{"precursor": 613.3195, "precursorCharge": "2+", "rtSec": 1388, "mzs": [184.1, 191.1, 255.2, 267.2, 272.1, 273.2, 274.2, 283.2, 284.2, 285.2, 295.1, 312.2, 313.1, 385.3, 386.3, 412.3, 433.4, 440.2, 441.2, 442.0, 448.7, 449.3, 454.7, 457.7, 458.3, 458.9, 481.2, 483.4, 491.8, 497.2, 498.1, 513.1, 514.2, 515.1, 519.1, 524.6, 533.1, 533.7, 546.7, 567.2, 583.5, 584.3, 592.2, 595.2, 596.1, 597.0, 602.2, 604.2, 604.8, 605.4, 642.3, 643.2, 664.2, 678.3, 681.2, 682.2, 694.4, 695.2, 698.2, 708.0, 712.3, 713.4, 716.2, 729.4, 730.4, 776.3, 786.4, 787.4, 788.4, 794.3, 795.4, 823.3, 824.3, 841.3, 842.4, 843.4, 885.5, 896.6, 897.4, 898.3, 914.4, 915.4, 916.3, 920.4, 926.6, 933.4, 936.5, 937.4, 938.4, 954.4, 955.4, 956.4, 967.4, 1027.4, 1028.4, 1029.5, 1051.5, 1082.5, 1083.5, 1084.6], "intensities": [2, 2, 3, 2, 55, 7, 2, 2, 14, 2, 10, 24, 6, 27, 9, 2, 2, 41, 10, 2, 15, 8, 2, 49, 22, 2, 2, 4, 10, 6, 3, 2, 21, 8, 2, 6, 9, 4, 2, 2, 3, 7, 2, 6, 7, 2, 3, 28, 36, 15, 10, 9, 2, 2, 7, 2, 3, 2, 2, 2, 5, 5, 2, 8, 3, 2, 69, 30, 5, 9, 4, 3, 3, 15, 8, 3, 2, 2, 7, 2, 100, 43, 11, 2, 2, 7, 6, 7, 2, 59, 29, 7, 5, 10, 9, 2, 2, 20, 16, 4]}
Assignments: y2 = 272.1; y3 = 385.3; y4 = 514.2; y5 = 642.3; y6 = 729.4; y7 = 786.4; b3 = 284.2; b4 = 440.2; b5 = 497.2; b6 = 584.3; b8 = 841.3; b9 = 954.4; b10 = 1051.5; y2-NH3 = 255.2; b6-NH3 = 567.2; b7-H2O = 694.4; b8-H2O = 823.3; b8-NH3 = 824.3; b9-H2O = 936.5; b9-NH3 = 937.4; prec-H2O^2 = 604.2; y3 iso1 = 386.3; b4 iso1 = 441.2; y4 iso1 = 515.1; b7-H2O iso1 = 695.2; y6 iso1 = 730.4; y7 iso1 = 787.4; b8 iso1 = 842.4; b9-NH3 iso1 = 938.4; b9 iso1 = 955.4
Leading candidate: PGERGSQEIPR
Probability correct: 99%
PTMs: none
Calculated monoisotopic mass: 1224.6211 Da
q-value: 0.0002
From protein: Transmembrane protein 200C (TMEM200C, A6NKL6)
Residues: 405-415
Taxon: Homo sapiens
Termini: one end was not made by the enzyme

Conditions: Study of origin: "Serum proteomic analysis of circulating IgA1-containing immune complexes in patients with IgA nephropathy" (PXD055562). organism=Homo sapiens. Protease for the digest: trypsin. MS instrument: LTQ Orbitrap Velos. Fragment masses are of low resolution, good to about 0.5 m/z.